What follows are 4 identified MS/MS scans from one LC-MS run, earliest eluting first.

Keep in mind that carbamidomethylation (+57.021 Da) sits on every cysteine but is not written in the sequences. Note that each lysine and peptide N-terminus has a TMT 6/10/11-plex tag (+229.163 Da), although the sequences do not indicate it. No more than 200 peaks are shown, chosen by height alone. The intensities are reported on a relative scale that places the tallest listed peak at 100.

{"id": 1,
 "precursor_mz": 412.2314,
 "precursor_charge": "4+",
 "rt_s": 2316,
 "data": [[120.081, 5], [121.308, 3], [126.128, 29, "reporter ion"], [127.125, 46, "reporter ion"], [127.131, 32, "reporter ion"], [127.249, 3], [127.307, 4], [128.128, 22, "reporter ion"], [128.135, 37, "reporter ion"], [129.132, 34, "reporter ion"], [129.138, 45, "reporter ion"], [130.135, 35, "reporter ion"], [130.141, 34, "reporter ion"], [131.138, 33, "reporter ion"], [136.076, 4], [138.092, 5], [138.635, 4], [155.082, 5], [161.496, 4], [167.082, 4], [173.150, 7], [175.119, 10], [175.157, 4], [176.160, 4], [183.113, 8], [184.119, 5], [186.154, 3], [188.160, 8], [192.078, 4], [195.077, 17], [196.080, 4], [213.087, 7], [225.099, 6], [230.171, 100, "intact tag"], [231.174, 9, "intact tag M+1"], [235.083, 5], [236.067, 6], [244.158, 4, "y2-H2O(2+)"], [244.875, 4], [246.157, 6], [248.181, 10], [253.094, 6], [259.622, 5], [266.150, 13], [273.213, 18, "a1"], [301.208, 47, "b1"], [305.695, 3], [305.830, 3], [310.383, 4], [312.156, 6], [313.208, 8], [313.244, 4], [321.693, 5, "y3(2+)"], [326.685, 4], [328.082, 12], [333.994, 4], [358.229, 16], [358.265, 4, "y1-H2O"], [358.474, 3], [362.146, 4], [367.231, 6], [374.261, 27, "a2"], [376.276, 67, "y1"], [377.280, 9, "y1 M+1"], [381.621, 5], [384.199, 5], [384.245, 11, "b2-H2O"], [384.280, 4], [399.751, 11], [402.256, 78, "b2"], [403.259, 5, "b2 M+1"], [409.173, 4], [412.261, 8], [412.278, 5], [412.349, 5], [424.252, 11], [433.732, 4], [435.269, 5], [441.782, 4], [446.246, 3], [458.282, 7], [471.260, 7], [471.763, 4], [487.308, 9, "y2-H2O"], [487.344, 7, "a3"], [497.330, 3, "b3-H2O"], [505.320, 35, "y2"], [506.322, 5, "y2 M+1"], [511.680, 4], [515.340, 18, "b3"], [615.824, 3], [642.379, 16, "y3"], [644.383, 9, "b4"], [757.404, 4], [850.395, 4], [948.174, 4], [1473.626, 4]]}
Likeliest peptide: ATLEM(+15.99)VNHEK
Posterior probability: 0.99

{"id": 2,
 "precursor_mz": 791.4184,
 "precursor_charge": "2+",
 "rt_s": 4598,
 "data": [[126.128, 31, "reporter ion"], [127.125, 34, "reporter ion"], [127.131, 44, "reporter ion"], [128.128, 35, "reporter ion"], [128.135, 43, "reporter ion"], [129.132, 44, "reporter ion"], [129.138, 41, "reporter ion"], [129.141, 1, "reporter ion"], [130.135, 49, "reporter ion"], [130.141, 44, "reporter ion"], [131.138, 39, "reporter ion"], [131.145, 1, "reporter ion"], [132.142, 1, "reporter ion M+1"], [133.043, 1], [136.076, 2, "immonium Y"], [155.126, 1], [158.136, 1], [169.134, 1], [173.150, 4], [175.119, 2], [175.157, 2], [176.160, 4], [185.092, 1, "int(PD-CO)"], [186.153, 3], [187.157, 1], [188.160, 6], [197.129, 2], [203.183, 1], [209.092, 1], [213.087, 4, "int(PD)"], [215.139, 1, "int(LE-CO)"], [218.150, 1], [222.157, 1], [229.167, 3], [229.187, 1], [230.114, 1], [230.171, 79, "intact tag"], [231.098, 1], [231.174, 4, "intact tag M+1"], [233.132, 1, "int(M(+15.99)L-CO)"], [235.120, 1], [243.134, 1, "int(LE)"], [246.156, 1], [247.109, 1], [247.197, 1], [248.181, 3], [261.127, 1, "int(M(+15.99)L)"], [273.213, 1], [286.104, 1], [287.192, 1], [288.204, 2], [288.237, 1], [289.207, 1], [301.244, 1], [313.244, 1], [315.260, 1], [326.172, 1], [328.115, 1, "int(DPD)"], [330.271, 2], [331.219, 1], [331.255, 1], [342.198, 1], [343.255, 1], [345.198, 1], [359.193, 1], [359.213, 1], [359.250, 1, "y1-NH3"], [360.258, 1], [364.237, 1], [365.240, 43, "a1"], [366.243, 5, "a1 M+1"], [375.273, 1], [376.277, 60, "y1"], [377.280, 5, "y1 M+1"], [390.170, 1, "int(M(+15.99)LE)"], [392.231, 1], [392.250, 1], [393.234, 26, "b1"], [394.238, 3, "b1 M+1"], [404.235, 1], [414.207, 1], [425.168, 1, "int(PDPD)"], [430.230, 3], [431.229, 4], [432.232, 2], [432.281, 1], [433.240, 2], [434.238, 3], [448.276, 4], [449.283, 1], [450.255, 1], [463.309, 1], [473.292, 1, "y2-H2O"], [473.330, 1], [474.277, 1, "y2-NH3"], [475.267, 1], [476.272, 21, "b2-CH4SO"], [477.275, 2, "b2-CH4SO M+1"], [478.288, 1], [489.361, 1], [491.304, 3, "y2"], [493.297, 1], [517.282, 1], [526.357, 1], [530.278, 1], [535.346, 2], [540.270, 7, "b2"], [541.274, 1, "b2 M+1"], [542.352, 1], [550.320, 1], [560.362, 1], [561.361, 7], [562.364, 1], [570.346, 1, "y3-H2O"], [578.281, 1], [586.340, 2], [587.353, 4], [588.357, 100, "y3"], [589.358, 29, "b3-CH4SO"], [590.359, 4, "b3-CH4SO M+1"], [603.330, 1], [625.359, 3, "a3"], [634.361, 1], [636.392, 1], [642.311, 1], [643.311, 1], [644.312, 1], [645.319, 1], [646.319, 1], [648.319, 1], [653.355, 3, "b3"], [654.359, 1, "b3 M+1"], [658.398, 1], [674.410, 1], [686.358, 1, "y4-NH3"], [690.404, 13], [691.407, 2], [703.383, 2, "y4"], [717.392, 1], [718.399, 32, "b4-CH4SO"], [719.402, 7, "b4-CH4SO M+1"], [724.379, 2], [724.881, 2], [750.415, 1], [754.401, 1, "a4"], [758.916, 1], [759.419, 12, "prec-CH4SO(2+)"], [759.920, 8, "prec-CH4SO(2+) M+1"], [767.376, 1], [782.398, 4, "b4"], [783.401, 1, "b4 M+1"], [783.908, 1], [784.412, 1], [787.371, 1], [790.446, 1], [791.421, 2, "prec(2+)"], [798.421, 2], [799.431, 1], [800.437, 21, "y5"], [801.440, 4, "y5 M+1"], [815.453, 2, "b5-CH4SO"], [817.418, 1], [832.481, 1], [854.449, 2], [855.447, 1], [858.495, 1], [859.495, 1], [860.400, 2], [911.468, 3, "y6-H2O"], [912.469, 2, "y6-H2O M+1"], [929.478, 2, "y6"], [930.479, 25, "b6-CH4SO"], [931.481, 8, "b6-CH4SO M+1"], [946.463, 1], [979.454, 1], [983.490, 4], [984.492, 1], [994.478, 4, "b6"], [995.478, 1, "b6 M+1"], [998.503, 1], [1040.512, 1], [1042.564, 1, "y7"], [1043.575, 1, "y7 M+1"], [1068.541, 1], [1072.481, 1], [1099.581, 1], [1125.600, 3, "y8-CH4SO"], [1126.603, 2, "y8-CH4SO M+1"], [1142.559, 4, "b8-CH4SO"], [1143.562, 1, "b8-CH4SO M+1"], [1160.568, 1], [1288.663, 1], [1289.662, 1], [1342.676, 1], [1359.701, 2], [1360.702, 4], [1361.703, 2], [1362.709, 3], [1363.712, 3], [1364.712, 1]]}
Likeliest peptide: YM(+15.99)LEPDPDK
Posterior probability: 0.99

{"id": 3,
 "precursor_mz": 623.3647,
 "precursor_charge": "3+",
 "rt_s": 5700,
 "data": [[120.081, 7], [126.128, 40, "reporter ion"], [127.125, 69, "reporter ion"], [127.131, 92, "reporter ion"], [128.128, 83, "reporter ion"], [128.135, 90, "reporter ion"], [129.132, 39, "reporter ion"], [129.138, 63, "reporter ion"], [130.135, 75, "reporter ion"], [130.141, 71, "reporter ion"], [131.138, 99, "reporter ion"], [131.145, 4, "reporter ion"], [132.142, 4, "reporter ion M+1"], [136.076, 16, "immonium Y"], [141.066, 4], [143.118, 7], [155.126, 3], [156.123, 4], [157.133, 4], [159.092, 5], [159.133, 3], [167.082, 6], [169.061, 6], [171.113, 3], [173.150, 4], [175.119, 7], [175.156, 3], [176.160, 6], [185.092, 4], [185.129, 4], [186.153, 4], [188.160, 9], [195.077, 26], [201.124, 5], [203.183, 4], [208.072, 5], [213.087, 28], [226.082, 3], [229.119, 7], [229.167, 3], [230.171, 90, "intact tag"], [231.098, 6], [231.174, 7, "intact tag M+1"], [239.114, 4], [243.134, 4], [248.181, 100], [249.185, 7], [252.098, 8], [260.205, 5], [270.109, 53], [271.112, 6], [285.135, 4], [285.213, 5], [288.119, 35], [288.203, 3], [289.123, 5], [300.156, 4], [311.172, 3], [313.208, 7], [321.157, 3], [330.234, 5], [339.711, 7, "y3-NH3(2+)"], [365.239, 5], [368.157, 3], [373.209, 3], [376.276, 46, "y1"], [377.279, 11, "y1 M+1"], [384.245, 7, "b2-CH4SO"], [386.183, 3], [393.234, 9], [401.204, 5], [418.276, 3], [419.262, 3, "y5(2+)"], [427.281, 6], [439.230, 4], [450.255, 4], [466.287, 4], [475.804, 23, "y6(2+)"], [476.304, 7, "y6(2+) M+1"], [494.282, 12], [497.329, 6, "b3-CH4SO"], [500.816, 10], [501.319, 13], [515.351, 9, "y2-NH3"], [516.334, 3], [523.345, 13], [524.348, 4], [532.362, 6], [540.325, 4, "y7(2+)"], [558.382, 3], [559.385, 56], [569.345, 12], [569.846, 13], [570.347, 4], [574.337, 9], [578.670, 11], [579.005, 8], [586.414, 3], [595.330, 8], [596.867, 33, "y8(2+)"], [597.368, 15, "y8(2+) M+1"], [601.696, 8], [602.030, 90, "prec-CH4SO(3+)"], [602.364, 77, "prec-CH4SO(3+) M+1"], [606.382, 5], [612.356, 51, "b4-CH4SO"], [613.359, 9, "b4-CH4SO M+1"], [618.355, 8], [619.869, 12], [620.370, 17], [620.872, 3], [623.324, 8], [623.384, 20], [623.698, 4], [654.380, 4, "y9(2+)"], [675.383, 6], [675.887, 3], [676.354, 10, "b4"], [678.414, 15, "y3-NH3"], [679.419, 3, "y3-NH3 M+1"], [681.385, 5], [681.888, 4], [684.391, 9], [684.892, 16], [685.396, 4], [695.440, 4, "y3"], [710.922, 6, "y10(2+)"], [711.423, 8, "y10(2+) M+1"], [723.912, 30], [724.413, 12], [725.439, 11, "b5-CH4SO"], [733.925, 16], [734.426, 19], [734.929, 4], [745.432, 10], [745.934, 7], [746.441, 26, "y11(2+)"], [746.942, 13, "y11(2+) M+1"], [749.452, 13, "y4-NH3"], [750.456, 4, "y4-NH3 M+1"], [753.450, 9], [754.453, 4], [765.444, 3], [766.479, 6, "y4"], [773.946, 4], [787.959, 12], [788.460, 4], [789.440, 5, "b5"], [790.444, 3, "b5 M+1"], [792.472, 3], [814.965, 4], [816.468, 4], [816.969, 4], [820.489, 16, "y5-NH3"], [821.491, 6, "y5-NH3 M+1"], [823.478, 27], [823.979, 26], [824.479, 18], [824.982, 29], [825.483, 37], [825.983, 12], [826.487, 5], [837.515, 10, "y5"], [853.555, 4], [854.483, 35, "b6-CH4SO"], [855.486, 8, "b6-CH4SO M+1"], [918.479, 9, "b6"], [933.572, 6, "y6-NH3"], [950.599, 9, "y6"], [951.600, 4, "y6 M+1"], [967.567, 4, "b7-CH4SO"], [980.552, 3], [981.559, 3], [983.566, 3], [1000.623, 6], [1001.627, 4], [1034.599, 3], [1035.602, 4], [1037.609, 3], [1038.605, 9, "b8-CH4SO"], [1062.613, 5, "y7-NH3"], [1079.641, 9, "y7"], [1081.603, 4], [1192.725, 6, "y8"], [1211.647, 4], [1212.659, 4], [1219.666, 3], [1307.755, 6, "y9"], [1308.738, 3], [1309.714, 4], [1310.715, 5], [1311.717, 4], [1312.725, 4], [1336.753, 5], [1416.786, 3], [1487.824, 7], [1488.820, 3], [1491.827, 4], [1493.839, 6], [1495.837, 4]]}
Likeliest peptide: M(+15.99)ALDIEIAAYRK
Posterior probability: 0.99

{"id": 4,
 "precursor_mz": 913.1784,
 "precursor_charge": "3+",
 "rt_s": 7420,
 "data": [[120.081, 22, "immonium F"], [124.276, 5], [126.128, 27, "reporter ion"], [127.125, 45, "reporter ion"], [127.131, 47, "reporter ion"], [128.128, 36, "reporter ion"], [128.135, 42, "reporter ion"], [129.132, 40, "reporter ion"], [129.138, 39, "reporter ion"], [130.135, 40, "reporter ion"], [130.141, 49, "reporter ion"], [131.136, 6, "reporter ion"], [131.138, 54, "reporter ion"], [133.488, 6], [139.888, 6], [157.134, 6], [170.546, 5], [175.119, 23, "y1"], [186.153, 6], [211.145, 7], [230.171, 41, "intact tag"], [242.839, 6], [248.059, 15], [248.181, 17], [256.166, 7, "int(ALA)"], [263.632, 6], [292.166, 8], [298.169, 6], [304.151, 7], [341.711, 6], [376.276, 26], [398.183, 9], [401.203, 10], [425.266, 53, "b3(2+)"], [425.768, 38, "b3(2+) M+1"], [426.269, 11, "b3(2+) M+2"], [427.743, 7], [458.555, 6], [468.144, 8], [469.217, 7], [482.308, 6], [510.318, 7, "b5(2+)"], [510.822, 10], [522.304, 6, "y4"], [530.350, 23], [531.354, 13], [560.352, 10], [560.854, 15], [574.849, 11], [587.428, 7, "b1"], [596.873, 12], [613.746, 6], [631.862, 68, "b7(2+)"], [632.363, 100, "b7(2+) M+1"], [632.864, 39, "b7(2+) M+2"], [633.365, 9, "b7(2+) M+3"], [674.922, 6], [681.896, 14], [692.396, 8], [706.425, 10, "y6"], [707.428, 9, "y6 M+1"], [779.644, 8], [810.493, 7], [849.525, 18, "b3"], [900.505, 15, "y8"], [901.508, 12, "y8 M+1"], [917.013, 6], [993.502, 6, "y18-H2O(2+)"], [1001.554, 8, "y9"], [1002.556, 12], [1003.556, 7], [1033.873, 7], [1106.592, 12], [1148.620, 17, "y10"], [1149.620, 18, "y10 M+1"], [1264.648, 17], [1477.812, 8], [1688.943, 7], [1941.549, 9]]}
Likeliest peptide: KFDLGQDVIDFTGHALALYR
Posterior probability: 0.99

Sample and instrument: Species: Mus musculus. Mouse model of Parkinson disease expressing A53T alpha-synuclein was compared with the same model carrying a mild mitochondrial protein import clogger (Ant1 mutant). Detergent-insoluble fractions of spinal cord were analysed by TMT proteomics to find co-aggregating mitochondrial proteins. Experimental condition: material: spinal cord, Triton X-100 insoluble fraction; extract: 0.5% Triton X-100 insoluble fraction. The proteins were cleaved with trypsin. The instrument used was Orbitrap Fusion Lumos.